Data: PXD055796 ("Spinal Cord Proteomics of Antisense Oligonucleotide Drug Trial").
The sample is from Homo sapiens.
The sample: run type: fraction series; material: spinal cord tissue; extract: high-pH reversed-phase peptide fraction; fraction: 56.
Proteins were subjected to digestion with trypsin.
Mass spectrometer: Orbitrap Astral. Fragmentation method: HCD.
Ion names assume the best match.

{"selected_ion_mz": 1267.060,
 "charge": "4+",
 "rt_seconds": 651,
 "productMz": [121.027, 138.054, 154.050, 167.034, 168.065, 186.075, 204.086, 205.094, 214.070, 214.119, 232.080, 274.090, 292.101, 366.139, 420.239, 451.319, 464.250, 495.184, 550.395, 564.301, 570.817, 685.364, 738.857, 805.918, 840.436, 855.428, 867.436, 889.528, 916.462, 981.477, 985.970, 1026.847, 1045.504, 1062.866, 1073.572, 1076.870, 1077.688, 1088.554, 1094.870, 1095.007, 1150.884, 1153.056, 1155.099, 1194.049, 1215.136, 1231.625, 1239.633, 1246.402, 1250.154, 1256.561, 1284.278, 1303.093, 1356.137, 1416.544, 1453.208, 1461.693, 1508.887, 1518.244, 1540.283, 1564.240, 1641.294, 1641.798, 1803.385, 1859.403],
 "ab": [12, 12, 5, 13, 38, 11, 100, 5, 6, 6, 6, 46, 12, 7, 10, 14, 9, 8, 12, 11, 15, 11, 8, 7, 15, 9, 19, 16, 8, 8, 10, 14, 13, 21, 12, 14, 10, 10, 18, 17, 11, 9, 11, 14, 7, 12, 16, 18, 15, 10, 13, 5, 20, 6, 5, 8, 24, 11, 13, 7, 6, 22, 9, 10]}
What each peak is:
- ox HexNAc, 204.09
- ox NeuAc-H2O, 274.09
- ox HexNAc-2H2O, 168.07
- Y1²⁺+i, 1641.80
- b13²⁺, 867.44
- b6, 889.53
- b8²⁺, 570.82
- y1, 451.32
- Y0³⁺, 1026.85
- y2, 550.40
- y8, 1231.63
- ox NeuAc, 292.10
- ox HexNAc fragment, 138.05
- y6, 1073.57
- b3, 564.30
- ox HexNAc-H2O, 186.08
- b20-NH3²⁺, 1256.56
- b1, 420.24
- ox HexHexNAc, 366.14
- Y1²⁺, 1641.29
Assignment: [TMTpro]-DGSIVIHNLDYSDNGTFTC[Carbamidomethyl]DVK[TMTpro], glycosylated (about 1986 Da of glycan, composition uncertain), taking the precursor as the M+1 isotope peak
Confidence: 0.90